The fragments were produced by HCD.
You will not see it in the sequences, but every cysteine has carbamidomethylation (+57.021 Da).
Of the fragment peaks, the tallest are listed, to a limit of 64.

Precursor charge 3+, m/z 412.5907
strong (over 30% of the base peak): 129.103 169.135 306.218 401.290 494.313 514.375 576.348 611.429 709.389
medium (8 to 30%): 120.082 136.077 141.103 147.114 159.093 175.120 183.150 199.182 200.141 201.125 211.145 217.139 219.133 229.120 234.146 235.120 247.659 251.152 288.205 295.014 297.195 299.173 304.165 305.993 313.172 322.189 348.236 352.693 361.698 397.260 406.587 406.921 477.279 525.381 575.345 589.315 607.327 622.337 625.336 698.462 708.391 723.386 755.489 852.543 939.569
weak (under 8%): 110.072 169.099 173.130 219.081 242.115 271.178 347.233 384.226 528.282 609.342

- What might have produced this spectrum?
  PAKSPGSPLLLR [0.99]

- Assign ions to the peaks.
  a2 (141.103), b2 (169.099), y1 (175.120), internal PL-CO (183.150), internal AK (200.141), internal PL (211.145), internal SPG (242.115), y2-NH3 (271.178), y2 (288.205), b3 (297.195), b7-H2O++ (304.165), y5++ (306.218), b7++ (313.172), b8-H2O++ (352.693), b8++ (361.698), b4 (384.226), y3 (401.290), parent-H2O+++ (406.587), parent-H2O+++ 13C (406.921), y4 (514.375), b7-H2O (607.327), y5 (611.429), b7 (625.336), y6 (698.462), y7 (755.489), y8 (852.543), y9 (939.569)

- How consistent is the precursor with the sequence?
  A theoretical m/z of 412.5872 puts the error at +8.5 ppm.